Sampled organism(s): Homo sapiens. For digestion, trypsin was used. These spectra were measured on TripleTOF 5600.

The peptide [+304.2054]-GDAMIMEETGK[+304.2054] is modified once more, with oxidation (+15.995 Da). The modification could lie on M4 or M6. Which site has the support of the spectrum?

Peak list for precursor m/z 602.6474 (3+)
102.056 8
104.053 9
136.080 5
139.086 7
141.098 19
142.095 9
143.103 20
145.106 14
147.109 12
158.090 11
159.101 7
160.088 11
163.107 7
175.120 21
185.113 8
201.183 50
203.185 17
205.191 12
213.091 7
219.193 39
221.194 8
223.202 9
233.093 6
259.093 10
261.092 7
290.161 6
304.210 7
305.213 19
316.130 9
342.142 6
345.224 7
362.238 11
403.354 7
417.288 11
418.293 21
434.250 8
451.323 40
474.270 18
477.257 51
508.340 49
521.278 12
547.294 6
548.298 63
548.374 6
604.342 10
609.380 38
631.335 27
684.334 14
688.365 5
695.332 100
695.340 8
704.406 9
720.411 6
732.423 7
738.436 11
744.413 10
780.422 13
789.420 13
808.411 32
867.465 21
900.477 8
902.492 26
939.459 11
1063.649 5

The signal assigned to b4 at 695.332 and b5 at 808.411 is compatible with M4 and not with M6. It is on M4, making the peptide [+304.2054]-GDAM[+15.9949]IMEETGK[+304.2054].

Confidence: confident, 99%
Peak labels: y1 at 451.323 | y2 at 508.340 | y3 at 609.380 | y4 at 738.436 | y5 at 867.465 | b1 at 362.238 | b2 at 477.257 | b3 at 548.298 | b4 at 695.332 | b5 at 808.411 | b6 at 939.459 | y4-H2O at 720.411 | y7-H2O²⁺ at 547.294 | b4-CH4SO at 631.335 | a5 at 780.422 | internal ME-CO at 233.093 | internal EE at 259.093 | internal ME at 261.092 | E immonium at 102.056 | M immonium at 104.053 | whole tag at 305.213